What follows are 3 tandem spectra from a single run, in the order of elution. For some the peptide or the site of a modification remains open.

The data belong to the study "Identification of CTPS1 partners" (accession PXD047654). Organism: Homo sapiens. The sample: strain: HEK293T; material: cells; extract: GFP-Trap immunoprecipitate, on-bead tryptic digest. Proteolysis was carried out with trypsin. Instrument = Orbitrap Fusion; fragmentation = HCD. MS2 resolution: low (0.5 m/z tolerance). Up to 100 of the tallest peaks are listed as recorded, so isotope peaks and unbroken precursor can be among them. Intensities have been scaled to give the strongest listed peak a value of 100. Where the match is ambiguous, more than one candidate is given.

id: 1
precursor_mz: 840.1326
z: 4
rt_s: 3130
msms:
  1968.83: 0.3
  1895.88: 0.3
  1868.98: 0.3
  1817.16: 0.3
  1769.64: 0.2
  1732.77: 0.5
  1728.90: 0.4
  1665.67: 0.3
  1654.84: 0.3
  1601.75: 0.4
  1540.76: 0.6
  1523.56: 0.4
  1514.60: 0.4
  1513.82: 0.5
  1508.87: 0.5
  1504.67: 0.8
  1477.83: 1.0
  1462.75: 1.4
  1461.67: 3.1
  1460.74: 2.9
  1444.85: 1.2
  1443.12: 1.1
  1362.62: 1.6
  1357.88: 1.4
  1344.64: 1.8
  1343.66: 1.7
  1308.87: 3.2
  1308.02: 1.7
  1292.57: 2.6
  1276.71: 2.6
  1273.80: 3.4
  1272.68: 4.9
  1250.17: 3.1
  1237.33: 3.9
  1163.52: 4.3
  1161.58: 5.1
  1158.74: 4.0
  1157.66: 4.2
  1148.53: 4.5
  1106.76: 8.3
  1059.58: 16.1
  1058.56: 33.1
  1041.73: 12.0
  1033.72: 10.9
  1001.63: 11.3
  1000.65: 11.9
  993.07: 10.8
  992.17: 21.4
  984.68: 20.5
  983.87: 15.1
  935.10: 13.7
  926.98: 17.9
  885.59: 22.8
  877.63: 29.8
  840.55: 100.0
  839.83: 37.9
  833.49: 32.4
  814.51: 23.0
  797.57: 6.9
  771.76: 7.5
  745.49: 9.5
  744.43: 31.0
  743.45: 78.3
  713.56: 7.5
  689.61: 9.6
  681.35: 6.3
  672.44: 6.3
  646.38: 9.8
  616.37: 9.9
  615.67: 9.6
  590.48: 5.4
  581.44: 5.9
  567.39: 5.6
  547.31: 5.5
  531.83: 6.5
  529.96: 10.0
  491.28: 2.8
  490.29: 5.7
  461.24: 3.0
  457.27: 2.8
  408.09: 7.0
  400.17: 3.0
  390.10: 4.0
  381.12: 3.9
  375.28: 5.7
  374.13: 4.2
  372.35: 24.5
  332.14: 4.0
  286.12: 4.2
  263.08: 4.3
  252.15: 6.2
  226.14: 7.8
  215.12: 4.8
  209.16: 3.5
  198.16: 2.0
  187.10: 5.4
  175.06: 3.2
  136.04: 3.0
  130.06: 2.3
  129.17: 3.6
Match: NHEEEM[Oxidation]NALRGQVGGDVNVEM[Dioxidation]DAAPGVDLSR (strong, 90%)
Modified residues: oxidation on M6 and dioxidation on M21
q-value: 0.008
Peak assignments: 175.06 (y_1), 252.15 (b_2), 372.35 (y_7^2+), 375.28 (y_3), 381.12 (b_3), 408.09 (y_8^2+), 490.29 (y_4), 646.38 (y_6), 689.61 (b_19^3+), 713.56 (b_12^2+), 743.45 (y_7), 744.43 (y_7 iso1), 797.57 (y_8-NH3), 814.51 (y_8), 877.63 (b_16^2+), 885.59 (y_9), 926.98 (b_17^2+), 983.87 (b_18^2+), 1000.65 (y_10), 1033.72 (b_19^2+), 1163.52 (y_11), 1237.33 (b_22^2+), 1272.68 (b_23^2+), 1292.57 (y_12), 1308.02 (b_24^2+)

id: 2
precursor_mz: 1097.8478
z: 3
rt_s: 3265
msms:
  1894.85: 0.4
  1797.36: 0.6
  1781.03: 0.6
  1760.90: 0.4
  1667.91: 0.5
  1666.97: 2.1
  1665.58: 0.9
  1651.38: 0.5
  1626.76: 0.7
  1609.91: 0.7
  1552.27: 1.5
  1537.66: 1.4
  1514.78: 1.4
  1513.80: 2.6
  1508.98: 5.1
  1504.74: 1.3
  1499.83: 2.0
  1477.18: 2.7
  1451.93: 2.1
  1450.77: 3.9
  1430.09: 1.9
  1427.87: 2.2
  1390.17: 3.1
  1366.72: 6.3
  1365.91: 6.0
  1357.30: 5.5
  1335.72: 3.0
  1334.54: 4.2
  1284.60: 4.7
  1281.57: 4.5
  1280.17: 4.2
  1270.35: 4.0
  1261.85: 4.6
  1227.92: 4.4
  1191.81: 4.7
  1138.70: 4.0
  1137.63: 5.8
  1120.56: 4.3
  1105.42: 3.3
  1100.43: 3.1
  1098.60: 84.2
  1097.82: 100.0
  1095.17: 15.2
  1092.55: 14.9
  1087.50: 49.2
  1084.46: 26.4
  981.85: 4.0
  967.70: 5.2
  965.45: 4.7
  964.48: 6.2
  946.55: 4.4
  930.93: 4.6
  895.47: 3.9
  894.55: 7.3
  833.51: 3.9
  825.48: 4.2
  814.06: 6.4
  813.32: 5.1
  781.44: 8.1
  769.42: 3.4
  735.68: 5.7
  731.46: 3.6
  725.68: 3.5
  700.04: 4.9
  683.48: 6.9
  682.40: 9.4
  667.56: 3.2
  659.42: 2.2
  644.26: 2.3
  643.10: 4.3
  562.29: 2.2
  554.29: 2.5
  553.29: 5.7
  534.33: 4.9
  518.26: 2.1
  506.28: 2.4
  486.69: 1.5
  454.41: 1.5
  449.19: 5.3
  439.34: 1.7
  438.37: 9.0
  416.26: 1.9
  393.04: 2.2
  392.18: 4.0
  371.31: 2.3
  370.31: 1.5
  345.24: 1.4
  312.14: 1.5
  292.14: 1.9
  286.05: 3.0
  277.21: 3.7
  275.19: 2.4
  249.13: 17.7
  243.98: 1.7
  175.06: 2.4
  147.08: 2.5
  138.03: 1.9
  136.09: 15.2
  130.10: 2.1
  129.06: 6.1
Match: YLDGLTAERTSQNSELNN[Deamidated]M[Oxidation]QDLVEDYKK (weak, 50%) or YLDGLTAERTSQNSELN[Deamidated]NM[Oxidation]QDLVEDYKK (very weak, 25%) or YLDGLTAERTSQN[Deamidated]SELNNM[Oxidation]QDLVEDYKK (very weak, 15%) or YLDGLTAERTSQNSELNNM[Oxidation]Q[Deamidated]DLVEDYKK (very weak, 5%)
Peak assignments (top candidate): 129.06 (y_1-H2O), 136.09 (immonium Y), 147.08 (y_1), 249.13 (a_2), 275.19 (y_2), 277.21 (b_2), 392.18 (b_3), 438.37 (y_3), 439.34 (y_3 iso1), 449.19 (b_4), 534.33 (a_5), 553.29 (y_4), 554.29 (y_4 iso1), 562.29 (b_5), 643.10 (y_10^2+), 682.40 (y_5), 781.44 (y_6), 814.06 (y_13^2+), 833.51 (b_15^2+), 894.55 (y_7), 895.47 (y_7 iso1), 967.70 (y_25^3+), 1137.63 (y_9), 1138.70 (y_9 iso1), 1284.60 (y_10), 1335.72 (b_12), 1365.91 (y_23^2+), 1427.87 (b_25^2+), 1450.77 (y_25^2+), 1513.80 (y_12), 1514.78 (y_12 iso1), 1626.76 (y_13), 1760.90 (b_16-H2O)

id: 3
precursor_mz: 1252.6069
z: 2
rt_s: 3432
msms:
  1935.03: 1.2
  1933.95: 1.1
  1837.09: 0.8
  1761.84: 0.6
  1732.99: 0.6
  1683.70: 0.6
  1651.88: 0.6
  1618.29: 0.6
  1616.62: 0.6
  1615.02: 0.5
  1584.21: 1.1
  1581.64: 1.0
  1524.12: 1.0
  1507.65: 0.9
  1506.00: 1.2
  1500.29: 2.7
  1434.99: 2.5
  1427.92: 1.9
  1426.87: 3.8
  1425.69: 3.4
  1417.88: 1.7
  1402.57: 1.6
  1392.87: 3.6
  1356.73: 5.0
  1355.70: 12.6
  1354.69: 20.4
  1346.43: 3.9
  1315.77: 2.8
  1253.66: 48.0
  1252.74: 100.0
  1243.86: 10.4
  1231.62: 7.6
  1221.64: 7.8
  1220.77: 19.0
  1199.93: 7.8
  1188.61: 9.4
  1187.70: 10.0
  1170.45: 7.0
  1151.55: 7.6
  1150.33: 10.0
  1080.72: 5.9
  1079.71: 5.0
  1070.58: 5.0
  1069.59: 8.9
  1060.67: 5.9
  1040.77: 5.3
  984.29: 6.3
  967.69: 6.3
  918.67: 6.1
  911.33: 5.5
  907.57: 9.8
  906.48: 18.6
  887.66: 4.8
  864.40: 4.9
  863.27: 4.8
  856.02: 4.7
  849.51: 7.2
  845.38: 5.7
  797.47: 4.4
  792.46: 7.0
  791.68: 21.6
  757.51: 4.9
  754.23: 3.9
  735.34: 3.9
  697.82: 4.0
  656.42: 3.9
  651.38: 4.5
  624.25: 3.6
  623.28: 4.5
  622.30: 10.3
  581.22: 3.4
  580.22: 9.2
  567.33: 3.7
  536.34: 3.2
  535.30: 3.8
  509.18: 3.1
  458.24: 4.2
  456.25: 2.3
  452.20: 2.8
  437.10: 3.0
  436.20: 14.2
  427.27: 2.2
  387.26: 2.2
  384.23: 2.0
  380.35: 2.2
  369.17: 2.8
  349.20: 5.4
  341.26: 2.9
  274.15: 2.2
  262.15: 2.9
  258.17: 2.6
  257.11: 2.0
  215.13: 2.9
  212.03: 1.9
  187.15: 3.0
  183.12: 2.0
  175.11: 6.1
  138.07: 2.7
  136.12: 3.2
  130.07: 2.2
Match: ISSVLAGGSC[Trioxidation]RAPSTYGGGLSVSSSR (strong, 85%)
Modified residues: trioxidation on C10
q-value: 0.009
Peak assignments: 136.12 (immonium Y), 175.11 (y_1), 183.12 (b_2-H2O), 262.15 (y_2), 349.20 (y_3), 369.17 (b_4-H2O), 387.26 (b_4), 436.20 (y_4), 437.10 (y_4 iso1), 535.30 (y_5), 622.30 (y_6), 623.28 (y_6 iso1), 735.34 (y_7), 791.68 (y_16^2+), 792.46 (y_8), 849.51 (y_9), 906.48 (y_10), 907.57 (y_10 iso1), 967.69 (y_20^2+), 1069.59 (y_11), 1070.58 (y_11 iso1), 1170.45 (y_12), 1243.86 (p-H2O^2+), 1354.69 (y_14), 1355.70 (y_14 iso1), 1417.88 (b_15-H2O), 1425.69 (y_15), 1581.64 (b_16-NH3), 1732.99 (y_17), 1933.95 (y_20), 1935.03 (y_20 iso1)